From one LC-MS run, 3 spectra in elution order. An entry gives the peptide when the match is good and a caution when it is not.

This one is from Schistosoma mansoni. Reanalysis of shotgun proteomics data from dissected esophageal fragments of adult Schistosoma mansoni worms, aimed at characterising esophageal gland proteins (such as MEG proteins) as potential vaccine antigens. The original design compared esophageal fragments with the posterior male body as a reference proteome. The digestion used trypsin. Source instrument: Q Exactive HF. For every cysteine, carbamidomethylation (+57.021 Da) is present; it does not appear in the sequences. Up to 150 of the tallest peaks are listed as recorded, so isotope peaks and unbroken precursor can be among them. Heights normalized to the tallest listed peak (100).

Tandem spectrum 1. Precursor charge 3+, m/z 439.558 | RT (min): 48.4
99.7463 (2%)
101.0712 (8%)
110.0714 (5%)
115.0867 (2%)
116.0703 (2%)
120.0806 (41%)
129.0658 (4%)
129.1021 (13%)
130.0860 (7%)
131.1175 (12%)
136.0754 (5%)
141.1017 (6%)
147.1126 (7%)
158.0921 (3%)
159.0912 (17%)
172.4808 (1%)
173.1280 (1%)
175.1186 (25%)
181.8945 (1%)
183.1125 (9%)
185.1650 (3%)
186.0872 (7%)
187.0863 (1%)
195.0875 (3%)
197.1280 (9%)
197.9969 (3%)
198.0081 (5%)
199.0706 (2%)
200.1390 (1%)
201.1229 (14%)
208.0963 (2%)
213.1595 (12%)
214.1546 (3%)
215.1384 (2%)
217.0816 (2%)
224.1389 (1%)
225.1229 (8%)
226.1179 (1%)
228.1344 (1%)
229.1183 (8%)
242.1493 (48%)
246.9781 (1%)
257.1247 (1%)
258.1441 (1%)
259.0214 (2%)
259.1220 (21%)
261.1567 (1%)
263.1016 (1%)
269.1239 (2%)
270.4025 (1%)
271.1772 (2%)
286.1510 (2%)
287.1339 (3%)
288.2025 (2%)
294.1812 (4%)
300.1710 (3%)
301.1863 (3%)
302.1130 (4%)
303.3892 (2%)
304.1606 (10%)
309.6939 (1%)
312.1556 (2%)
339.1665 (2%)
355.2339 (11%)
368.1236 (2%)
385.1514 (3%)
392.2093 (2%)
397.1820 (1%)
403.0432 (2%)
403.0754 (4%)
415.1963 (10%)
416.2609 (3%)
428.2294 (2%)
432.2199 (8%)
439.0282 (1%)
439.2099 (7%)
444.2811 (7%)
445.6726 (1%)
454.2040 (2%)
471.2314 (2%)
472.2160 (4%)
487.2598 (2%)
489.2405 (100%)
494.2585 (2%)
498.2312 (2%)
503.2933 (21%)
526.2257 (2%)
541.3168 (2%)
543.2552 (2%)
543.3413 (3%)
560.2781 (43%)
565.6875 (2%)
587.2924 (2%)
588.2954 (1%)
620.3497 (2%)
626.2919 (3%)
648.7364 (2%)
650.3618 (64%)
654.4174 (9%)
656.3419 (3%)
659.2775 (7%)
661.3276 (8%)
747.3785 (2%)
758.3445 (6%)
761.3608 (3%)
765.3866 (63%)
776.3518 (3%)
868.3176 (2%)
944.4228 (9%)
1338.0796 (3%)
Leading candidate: LQLWDTAGQER
Est. probability: 35%
Other contenders: IQIWDTAGQER (30%); LQIWDTAGQER (30%)
Fragment matches under the best match: 489.2405 y4, 242.1493 b2, 560.2781 y5, 175.1186 y1, 159.0912 immonium W, 355.2339 b3, 304.1606 y2, 415.1963 y3-NH3, 944.4228 y8-H2O, 101.0712 immonium Q, 225.1229 b2-NH3, 432.2199 y3, 661.3276 y6, 186.0872 GQ internal, 758.3445 y7-H2O, 129.0658 AG internal, 302.1130 WD internal, 472.2160 y4-NH3, 656.3419 b5, 300.1710 LW internal, 214.1546 a2, 287.1339 y2-NH3, 158.0921 y1-NH3, 776.3518 y7, 541.3168 b4, 286.1510 y2-H2O, 199.0706 DT-H2O internal, 543.2552 y5-NH3, 471.2314 y4-H2O, 217.0816 DT internal, 428.2294 QLW internal, 224.1389 b2-H2O, 257.1247 AGQ internal

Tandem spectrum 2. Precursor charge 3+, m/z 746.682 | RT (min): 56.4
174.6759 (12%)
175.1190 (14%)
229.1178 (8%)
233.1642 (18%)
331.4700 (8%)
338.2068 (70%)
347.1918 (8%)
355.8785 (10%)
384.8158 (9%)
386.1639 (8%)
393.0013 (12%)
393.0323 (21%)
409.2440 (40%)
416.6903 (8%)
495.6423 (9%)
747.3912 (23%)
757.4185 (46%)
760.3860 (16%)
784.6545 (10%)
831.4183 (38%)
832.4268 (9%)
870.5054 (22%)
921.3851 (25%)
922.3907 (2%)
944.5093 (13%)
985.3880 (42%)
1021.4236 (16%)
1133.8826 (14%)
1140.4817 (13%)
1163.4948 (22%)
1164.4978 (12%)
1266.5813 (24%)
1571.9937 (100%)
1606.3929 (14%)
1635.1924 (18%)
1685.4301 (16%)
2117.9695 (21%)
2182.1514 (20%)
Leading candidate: ADRDESSPYAAMLAAQDVAEK
Est. probability: 90%
Fragment matches: 831.4183 y8, 1163.4948 b11, 760.3860 y7, 1021.4236 b9, 944.5093 y9, 1164.4978 b11+i, 832.4268 y8+i, 347.1918 y3

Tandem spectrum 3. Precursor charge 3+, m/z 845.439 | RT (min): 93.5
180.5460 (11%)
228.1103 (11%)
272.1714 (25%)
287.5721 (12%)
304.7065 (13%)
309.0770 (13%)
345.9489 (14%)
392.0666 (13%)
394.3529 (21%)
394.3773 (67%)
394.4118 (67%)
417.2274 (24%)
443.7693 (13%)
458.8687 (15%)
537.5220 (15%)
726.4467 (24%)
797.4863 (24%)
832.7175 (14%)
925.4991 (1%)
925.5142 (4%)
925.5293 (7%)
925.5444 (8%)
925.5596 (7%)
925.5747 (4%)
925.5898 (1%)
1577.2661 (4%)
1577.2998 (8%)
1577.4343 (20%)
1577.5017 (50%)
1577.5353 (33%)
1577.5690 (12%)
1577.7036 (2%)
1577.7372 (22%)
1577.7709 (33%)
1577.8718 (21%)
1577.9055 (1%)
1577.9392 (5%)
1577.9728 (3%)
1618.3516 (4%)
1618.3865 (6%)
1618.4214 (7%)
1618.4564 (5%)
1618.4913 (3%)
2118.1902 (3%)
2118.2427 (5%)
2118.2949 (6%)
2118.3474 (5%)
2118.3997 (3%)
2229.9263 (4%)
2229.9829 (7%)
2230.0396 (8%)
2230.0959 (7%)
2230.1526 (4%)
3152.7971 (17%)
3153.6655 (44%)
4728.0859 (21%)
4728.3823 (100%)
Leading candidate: SVNSAVQQMVYLAM[Oxidation]AQALEVIPR
Est. probability: 45%
Other contenders: SVNSAVQQM[Oxidation]VYLAMAQALEVIPR (15%)
Fragment matches under the best match: 272.1714 y2, 726.4467 y6, 797.4863 y7, 925.5444 y8